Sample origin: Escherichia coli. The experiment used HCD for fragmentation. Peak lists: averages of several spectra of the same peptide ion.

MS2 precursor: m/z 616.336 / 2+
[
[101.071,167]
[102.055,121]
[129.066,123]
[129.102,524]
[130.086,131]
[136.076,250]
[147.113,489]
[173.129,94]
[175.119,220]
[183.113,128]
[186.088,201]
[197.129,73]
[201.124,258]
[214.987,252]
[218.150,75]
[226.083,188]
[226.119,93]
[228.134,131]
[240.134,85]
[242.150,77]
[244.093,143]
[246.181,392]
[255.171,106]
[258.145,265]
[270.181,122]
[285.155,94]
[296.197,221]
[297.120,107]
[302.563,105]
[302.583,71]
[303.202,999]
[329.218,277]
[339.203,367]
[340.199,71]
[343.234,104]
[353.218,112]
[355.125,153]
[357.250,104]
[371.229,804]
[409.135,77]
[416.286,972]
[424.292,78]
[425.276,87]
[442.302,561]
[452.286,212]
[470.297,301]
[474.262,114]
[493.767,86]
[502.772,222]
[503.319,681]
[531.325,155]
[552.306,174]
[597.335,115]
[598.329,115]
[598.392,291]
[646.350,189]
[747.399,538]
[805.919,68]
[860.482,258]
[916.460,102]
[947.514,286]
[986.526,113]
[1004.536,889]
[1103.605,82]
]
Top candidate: GAVGSLTDEVKR (0.99)
PTMs: none
Theoretical neutral mass: 1230.6568 Da
Explained intensity: 29%
Assigned peaks: 101.071 -> a2+; 102.055 -> E immonium; 129.066 -> b2+; 175.119 -> y1+; 228.134 -> b3+; 240.134 -> internal GSL-H2O; 258.145 -> internal GSL; 285.155 -> b4+; 474.262 -> y8++; 493.767 -> y9-H2O++; 502.772 -> y9++; 531.325 -> y4+; 552.306 -> y10++; 646.350 -> y5+; 747.399 -> y6+; 860.482 -> y7+; 947.514 -> y8+; 986.526 -> y9-H2O+; 1004.536 -> y9+; 1103.605 -> y10+